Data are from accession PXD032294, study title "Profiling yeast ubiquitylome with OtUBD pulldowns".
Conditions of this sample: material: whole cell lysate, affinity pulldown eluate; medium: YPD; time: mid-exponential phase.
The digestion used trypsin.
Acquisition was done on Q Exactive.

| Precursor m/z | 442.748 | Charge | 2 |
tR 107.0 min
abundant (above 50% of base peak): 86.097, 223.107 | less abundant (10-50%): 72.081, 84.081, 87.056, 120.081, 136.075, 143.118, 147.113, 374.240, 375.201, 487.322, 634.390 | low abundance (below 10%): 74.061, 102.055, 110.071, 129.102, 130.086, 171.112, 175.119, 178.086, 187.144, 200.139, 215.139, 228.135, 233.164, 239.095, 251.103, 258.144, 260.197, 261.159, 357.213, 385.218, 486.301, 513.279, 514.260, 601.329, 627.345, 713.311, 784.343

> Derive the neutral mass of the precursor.
Using (m/z − 1.00728) × 2, the mass is 883.481 Da.

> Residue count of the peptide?
Length: 7 residues.

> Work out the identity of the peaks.
147.113 = y1; 260.197 = y2; 374.240 = y3; 487.322 = y4; 634.390 = y5; 251.103 = b2; 129.102 = y1-H2O; 130.086 = y1-NH3; 357.213 = y3-NH3; 223.107 = a2; 200.139 = internal LN-CO; 228.135 = internal LN; 233.164 = internal FL-CO; 261.159 = internal FL; 375.201 = internal FLN; 84.081 = imm. K-NH3; 86.097 = imm. L/I; 87.056 = imm. N; 120.081 = imm. F; 136.075 = imm. Y

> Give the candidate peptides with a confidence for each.
SYFLNLK [confident]

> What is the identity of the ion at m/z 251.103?
The peak at m/z 251.103 belongs to b2, i.e. the first 2 residues (SY), charge 1+.

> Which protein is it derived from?
Golgi to ER traffic protein 4 (GET4, Q12125), residues 261 to 267.

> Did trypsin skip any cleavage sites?
None.